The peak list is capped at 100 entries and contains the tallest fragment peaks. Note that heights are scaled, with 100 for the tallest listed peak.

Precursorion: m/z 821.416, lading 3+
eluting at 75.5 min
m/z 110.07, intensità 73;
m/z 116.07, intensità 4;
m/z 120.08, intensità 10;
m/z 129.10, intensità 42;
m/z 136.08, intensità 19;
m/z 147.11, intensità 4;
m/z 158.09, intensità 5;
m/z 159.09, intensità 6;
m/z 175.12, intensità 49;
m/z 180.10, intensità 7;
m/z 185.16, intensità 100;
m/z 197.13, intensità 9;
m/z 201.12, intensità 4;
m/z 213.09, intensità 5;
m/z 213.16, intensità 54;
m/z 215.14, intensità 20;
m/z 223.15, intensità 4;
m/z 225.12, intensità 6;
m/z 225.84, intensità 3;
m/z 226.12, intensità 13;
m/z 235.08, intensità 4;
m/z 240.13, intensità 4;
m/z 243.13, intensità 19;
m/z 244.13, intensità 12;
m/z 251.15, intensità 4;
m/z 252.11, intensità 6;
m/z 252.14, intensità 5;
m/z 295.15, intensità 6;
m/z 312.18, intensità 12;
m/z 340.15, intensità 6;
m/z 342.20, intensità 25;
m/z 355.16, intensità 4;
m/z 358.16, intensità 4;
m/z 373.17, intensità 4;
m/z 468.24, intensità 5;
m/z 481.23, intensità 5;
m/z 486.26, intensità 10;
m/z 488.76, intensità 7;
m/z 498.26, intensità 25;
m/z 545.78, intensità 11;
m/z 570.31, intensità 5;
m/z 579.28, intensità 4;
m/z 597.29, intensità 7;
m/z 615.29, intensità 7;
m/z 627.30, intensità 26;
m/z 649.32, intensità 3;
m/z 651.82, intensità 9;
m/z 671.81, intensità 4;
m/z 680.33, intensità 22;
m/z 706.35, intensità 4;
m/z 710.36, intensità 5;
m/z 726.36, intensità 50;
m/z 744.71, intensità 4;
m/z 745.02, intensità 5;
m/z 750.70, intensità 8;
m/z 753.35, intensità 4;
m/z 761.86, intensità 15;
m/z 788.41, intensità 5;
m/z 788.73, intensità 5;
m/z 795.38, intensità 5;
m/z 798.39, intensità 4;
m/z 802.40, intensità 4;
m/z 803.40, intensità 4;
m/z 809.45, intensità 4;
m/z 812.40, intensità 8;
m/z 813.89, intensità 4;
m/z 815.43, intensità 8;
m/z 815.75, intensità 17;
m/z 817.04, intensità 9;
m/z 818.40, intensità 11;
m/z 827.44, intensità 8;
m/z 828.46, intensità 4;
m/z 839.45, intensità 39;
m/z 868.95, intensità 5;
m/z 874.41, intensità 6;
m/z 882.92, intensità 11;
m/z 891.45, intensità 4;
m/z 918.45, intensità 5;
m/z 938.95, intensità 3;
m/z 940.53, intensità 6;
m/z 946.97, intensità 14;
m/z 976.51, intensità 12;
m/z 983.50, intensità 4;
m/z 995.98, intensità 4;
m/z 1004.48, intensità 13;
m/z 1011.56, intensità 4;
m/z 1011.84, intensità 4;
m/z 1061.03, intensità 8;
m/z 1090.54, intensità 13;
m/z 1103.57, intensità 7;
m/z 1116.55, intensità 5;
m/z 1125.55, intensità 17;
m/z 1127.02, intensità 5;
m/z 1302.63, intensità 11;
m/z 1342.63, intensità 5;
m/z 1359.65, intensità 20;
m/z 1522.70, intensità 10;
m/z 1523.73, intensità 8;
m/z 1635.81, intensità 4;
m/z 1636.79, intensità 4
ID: VIELDKELYGPDNHLVEWHR
Certainty: confident
PTMs: none
Calculated monoisotopic mass: 2461.2390 Da
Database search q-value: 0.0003
Interpreted peaks: a(2) = 185.16, imm(H) = 110.07, b(2) = 213.16, y(5) = 726.36, y(1) = 175.12, y(6) = 839.45, y(4) = 627.30, b(3) = 342.20, y(3) = 498.26, y(11)++ = 680.33, y(11) = 1359.65, internal IE-CO = 215.14, imm(Y) = 136.08, internal IE = 243.13, precursor-NH3+++ = 815.75, y(18)++ = 1125.55, y(12)++ = 761.86, y(15)++ = 946.97, y(8) = 1090.54, y(16)++ = 1004.48, internal DK = 244.13, y(7) = 976.51, y(2) = 312.18, y(8)++ = 545.78, y(14)++ = 882.92, y(10) = 1302.63, y(13)++ = 818.40, y(12) = 1522.70, internal ELDK = 486.26, y(10)++ = 651.82, b(7) = 827.44, b(14)++ = 812.40, y(18)+++ = 750.70, y(17)++ = 1061.03, y(7)++ = 488.76, internal NH = 252.11, y(2)-NH3 = 295.15, b(8) = 940.53, imm(W) = 159.09, y(14)-NH3++ = 874.41, internal IE-H2O = 225.12, internal ELD-H2O = 340.15, b(15)++ = 868.95, y(1)-NH3 = 158.09, y(18)-H2O++ = 1116.55, internal PD = 213.09, b(5) = 570.31, y(3)-NH3 = 481.23, y(11)-NH3 = 1342.63, y(11)-NH3++ = 671.81, internal HL = 251.15, internal ELD = 358.16, y(13) = 1635.81, internal DKE = 373.17, y(12)-NH3++ = 753.35, b(7)-H2O = 809.45, internal DKE-H2O = 355.16, y(16)-NH3++ = 995.98, internal HL-CO = 223.15, b(14)-H2O++ = 803.40

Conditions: The sample was taken from Homo sapiens. Recorded for this sample: strain: Expi293F; material: purified recombinant PBAF complex bound to acetylated nucleosome; treatment: DSS cross-linking with ADP-BeF3. The protease here was trypsin. Tandem mass spectra were obtained on Q Exactive by means of HCD fragmentation.